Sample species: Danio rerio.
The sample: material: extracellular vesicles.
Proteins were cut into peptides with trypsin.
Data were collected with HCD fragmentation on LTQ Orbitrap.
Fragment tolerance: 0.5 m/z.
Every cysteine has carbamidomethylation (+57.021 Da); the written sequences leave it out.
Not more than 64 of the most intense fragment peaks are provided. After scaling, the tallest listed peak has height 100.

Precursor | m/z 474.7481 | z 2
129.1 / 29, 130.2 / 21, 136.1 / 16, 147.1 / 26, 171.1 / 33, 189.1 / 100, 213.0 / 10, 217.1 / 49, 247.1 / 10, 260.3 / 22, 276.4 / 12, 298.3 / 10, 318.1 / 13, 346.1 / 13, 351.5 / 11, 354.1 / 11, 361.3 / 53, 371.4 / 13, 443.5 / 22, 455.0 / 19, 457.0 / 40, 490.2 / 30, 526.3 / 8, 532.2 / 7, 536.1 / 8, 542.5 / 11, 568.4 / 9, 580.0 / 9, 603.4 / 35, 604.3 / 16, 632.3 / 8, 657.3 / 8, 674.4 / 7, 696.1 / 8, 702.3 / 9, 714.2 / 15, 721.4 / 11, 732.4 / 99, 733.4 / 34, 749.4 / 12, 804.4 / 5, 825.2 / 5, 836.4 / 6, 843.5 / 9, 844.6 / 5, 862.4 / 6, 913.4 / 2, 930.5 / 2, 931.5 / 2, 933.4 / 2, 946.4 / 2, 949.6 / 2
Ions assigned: 189.1 a2, 732.4 y6, 361.3 y3, 217.1 b2, 603.4 y5, 733.4 y6 M+1, 490.2 y4, 129.1 y1-H2O, 147.1 y1, 260.3 y2, 604.3 y5 M+1, 318.1 a3, 346.1 b3, 843.5 y7-H2O, 844.6 y7-H2O M+1
Proposed peptides: {"SEEIETLK": "99%"}
Modified residues: none
Chemical formula: C40H69N9O17
Calculated mass: 947.4811 Da
Precursor error: +0.5 ppm
Bonds covered: 6 of 7
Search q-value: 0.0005
Precursor neutral mass: 947.482 Da